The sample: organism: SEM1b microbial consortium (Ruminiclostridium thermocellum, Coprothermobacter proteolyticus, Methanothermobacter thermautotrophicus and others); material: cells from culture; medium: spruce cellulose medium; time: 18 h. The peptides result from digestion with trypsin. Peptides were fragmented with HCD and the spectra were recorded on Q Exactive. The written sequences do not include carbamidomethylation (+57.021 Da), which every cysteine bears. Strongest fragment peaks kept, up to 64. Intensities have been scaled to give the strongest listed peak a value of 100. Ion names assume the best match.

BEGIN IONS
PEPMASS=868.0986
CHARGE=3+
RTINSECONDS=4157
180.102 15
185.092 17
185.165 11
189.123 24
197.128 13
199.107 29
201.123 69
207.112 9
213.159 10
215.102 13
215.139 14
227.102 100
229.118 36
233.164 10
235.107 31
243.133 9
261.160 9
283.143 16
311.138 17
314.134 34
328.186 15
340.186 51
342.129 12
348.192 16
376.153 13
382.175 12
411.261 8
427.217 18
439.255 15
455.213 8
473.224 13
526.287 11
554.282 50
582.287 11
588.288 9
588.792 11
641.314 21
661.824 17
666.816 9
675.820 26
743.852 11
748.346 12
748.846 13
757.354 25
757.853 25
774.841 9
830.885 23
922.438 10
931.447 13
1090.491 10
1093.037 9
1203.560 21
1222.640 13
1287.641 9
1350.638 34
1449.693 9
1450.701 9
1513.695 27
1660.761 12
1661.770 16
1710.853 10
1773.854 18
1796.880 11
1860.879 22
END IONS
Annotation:
mz,ion
189.123,y2
197.128,b2-CH4SO
314.134,internal SPE
328.186,internal LVD
340.186,internal PEL
348.192,internal SLF
376.153,b3
427.217,internal LSPE
439.255,internal PELV
554.282,internal PELVD
666.816,b11-H2O^2
675.820,b11^2
748.346,b12-H2O^2
748.846,b12-H2O^2+i
757.354,b12^2
757.853,b12^2+i
830.885,b13^2
922.438,b15-NH3^2
1203.560,b10
1350.638,b11
1449.693,b12-CH4SO
1450.701,b12-CH4SO+i
1513.695,b12
1660.761,b13
1661.770,b13+i
1773.854,b14
1796.880,b15-CH4SO
1860.879,b15
Leading candidate: LM[Oxidation]DLQDRDSLFYFLSPELVDLG [high]
Modifications: oxidation on M2
Calculated mass: 2601.2673 Da
Share of listed intensity explained: 47%
Bonds covered: 8 of 21
From protein: Probable alpha-amylase, GH57 family (COPRO5265_1305, B5YA09)
Location: 505-526
Neutral mass: 2601.274 Da